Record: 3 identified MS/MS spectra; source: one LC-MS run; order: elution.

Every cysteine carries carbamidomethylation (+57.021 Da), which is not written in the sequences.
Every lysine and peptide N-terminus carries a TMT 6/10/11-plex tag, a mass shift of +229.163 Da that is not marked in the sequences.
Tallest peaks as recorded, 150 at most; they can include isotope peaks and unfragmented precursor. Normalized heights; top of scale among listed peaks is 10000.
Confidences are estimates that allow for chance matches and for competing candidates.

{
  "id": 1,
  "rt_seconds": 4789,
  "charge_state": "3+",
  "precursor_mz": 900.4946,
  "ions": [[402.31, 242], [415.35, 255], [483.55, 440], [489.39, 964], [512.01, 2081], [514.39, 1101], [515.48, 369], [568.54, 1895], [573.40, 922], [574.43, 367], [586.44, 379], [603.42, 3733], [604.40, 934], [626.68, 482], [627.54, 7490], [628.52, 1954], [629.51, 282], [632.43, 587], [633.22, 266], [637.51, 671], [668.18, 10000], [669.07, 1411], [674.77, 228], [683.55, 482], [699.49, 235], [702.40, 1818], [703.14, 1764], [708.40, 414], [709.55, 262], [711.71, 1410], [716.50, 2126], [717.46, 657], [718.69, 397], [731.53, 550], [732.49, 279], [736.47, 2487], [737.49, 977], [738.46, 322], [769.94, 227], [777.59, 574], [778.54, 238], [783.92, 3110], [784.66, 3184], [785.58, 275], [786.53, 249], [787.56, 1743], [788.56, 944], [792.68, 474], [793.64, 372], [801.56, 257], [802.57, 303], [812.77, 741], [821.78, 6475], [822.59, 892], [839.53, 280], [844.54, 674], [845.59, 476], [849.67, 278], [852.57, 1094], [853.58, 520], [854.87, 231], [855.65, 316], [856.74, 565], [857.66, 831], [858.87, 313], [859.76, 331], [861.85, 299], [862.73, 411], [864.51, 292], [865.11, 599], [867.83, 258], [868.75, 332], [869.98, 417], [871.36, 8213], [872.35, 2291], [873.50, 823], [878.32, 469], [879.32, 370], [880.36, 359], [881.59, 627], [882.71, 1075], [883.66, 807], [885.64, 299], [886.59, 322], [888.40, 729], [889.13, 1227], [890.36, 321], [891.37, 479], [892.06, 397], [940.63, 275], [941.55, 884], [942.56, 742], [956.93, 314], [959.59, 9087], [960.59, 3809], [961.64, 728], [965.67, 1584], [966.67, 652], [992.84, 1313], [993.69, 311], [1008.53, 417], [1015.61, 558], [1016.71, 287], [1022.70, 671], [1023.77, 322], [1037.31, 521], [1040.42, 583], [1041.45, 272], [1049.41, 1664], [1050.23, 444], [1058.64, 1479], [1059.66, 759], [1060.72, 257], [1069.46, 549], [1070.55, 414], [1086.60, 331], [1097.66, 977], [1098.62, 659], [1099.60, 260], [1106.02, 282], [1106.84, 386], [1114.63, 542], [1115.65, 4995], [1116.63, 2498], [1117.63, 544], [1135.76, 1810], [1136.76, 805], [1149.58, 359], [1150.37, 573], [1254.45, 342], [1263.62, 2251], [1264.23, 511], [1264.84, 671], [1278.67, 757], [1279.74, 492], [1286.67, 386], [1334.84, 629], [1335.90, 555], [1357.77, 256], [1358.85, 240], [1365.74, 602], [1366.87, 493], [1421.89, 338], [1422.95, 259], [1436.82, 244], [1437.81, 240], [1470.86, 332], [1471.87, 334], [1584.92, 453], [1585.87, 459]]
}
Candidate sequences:
#1 GQVLPQLGLQASYGVN(deam)GAINSNLR, probable, 95%
Calculated monoisotopic mass: 2698.4605 Da | Matched intensity: 65% | Bonds covered: 20 of 23
Fragment assignments: y3 (402.31); b2 (415.35); y4 (489.39); b8(2+) (512.01); b3 (514.39); b3 M+1 (515.48); b9(2+) (568.54); y5 (603.42); y5 M+1 (604.40); b4 (627.54); b4 M+1 (628.52); b11(2+) (668.18); b12-H2O(2+) (702.40); b12(2+) (711.71); y6 (716.50); y6 M+1 (717.46); b13-H2O(2+) (783.92); y7 (787.56); y7 M+1 (788.56); b14(2+) (821.78); y16(2+) (839.53); y8 (844.54); b6 (852.57); b6 M+1 (853.58); b15(2+) (871.36); y9-H2O (941.55); y9 (959.59); y9 M+1 (960.59); b7 (965.67); b7 M+1 (966.67); b18(2+) (992.84); b8 (1022.70); b8 M+1 (1023.77); b19(2+) (1049.41); y10 (1058.64); y10 M+1 (1059.66); y11 (1115.65); y11 M+1 (1116.63); b9 (1135.76); b9 M+1 (1136.76); b23(2+) (1263.62); y12 (1278.67); y12 M+1 (1279.74); b11 (1334.84); b11 M+1 (1335.90); y13 (1365.74); y13 M+1 (1366.87); b12 (1421.89); b12 M+1 (1422.95); y14 (1436.82); y14 M+1 (1437.81); b13 (1584.92); b13 M+1 (1585.87)

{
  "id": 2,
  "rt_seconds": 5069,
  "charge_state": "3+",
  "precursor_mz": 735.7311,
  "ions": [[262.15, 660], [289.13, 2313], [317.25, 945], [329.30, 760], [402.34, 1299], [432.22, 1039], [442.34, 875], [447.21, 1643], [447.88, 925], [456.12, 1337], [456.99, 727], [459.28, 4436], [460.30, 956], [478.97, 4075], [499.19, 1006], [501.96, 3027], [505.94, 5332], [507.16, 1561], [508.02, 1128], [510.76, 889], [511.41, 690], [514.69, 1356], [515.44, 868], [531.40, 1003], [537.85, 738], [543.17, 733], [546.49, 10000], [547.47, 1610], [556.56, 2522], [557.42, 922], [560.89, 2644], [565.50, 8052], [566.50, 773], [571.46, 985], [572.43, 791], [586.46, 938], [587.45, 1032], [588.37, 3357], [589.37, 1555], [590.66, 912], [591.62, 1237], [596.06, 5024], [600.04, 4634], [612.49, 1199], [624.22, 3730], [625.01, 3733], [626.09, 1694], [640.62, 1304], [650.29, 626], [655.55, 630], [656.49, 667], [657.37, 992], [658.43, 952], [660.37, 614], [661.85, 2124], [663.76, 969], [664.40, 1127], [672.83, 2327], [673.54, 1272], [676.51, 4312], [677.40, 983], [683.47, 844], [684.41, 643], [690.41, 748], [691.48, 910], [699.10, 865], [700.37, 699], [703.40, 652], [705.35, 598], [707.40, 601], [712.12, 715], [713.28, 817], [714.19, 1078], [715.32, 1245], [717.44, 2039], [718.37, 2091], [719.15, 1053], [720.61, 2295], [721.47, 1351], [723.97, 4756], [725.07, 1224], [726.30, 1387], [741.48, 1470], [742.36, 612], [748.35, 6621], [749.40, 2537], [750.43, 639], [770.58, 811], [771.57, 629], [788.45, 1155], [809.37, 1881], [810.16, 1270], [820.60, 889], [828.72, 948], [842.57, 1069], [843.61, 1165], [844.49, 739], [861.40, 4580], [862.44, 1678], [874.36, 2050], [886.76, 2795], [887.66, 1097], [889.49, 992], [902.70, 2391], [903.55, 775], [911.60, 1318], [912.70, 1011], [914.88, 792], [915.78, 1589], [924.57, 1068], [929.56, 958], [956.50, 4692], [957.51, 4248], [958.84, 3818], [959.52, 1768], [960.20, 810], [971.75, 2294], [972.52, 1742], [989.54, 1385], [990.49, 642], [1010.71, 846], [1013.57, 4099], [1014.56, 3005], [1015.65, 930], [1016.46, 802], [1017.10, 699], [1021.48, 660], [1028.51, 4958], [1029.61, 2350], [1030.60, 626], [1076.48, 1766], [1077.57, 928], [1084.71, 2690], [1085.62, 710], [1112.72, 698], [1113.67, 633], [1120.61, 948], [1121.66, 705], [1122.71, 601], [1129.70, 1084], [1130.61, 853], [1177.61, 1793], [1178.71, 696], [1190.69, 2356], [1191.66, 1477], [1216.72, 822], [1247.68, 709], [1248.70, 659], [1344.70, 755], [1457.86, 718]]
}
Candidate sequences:
#1 VLGLETSVTSQICEGLNR, secure, 99%
Calculated monoisotopic mass: 2204.1674 Da | Matched intensity: 31% | Bonds covered: 15 of 17 | Protein: DNA protection during starvation protein (dps, Q55024) | Specificity: one end was not made by the enzyme
Fragment assignments: y2 (289.13); b1 (329.30); y3 (402.34); b2 (442.34); y4 (459.28); y4 M+1 (460.30); b9(2+) (565.50); y5 (588.37); b10-H2O(2+) (600.04); b4 (612.49); b12-H2O(2+) (720.61); b5 (741.48); b5 M+1 (742.36); y6 (748.35); y6 M+1 (749.40); b13(2+) (809.37); b6 (842.57); y7 (861.40); y7 M+1 (862.44); b15(2+) (902.70); b7-H2O (911.60); b7 (929.56); b16(2+) (958.84); y8 (989.54); y8 M+1 (990.49); b8 (1028.51); b8 M+1 (1029.61); y9 (1076.48); y9 M+1 (1077.57); b9 (1129.70); b9 M+1 (1130.61); y10 (1177.61); y10 M+1 (1178.71); b10 (1216.72); b11 (1344.70); b12 (1457.86)

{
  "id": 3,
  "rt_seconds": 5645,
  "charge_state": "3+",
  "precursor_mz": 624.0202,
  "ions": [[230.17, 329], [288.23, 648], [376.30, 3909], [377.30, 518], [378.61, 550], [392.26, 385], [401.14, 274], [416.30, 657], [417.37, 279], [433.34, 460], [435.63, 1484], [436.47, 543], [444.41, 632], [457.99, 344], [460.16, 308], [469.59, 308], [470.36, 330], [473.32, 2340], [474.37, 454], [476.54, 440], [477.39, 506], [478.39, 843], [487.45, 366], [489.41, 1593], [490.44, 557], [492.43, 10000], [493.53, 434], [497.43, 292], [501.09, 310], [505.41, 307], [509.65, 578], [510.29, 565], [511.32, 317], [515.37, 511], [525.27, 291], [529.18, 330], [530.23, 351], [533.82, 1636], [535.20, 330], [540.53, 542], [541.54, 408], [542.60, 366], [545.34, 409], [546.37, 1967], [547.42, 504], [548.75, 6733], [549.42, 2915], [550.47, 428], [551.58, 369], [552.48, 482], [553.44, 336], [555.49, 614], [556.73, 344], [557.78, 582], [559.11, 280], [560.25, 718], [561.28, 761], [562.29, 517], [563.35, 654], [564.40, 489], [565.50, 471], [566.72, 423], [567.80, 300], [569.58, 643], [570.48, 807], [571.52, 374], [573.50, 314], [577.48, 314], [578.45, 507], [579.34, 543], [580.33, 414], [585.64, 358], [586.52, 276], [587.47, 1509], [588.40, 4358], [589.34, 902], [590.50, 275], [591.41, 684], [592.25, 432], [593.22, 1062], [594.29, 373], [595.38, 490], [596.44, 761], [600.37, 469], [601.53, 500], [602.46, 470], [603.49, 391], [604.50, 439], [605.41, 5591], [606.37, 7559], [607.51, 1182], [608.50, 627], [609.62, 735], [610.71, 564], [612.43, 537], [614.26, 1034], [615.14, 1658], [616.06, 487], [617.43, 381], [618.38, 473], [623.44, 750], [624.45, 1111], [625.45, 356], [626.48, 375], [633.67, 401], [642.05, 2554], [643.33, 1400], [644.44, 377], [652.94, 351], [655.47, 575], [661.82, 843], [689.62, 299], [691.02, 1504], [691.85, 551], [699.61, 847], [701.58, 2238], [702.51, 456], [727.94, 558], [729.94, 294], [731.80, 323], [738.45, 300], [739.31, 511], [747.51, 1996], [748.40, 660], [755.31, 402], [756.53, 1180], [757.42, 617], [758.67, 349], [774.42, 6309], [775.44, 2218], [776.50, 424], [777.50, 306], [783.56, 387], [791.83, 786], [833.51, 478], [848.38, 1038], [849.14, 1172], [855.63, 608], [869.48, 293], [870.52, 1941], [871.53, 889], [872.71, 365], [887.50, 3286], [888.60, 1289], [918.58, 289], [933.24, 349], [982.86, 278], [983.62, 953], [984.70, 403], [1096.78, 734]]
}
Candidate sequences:
#1 AAN(deam)GVLNILWDGQLR, probable, 95%
Calculated monoisotopic mass: 1869.0311 Da | Matched intensity: 41% | Bonds covered: 10 of 14
Fragment assignments: y2 (288.23); y3 (416.30); y4 (473.32); y4 M+1 (474.37); b8(2+) (492.43); b9(2+) (548.75); y5 (588.40); y5 M+1 (589.34); y10-H2O(2+) (605.41); y10(2+) (614.26); b10(2+) (642.05); b5 (643.33); b5 M+1 (644.44); b11(2+) (699.61); b6 (756.53); y6 (774.42); y6 M+1 (775.44); b14(2+) (848.38); b7 (870.52); b7 M+1 (871.53); y7 (887.50); y7 M+1 (888.60); b8 (983.62); b8 M+1 (984.70); b9 (1096.78)

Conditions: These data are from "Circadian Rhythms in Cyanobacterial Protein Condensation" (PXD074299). The sample derives from Synechococcus elongatus PCC 7942 = FACHB-805. Pellet and supernatant proteins chloroform-methanol extracted, trypsin digested, TMT labelled and fractionated; nano C18 Reprosil column, 180 min ACN gradient, Orbitrap Fusion Lumos DDA top20 HCD. Experimental condition: strain: PCC 7942; time: dawn; extract: soluble supernatant fraction. Digestion protease: trypsin. Instrument: Orbitrap Fusion Lumos, CID. Low-resolution MS/MS; allow 0.5 m/z on fragment masses.